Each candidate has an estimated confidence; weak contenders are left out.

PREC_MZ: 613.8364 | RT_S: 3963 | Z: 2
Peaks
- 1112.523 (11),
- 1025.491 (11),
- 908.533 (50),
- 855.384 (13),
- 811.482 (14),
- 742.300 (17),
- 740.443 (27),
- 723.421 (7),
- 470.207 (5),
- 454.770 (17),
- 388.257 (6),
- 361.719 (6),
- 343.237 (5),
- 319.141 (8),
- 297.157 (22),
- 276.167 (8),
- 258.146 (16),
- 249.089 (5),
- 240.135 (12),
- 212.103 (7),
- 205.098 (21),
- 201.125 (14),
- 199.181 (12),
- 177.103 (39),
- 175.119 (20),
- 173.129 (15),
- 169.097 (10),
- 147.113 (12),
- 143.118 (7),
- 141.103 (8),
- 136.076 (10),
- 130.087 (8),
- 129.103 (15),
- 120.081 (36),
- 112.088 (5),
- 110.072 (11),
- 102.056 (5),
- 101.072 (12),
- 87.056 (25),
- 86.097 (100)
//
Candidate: GFNPAQPLNIR
Confidence: very high, 99%
Molecular formula: C55H87N17O15; Precursor error: +1.2 ppm; Bonds covered: 5 of 10; Protein's organism: Homo sapiens; Residues whose order the peaks leave open: G1-F2, Q6-I10
Fragment annotation: 86.097: imm L/I; 87.056: imm N; 101.072: imm Q; 112.088: imm R-NH3; 120.081: imm F; 141.103: int PA-CO; 169.097: int PA; 175.119: y1; 177.103: a2; 205.098: b2; 212.103: int NP; 297.157: int PAQ; 319.141: b3; 454.770: y8 2+; 470.207: b5-NH3; 723.421: y6-NH3; 740.443: y6; 811.482: y7; 908.533: y8

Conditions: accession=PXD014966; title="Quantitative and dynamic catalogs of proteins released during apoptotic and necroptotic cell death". Organism(s): Homo sapiens. Sample conditions: time: 3 h; method: label-free. The enzyme used for digestion was trypsin. Ions fragmented via HCD.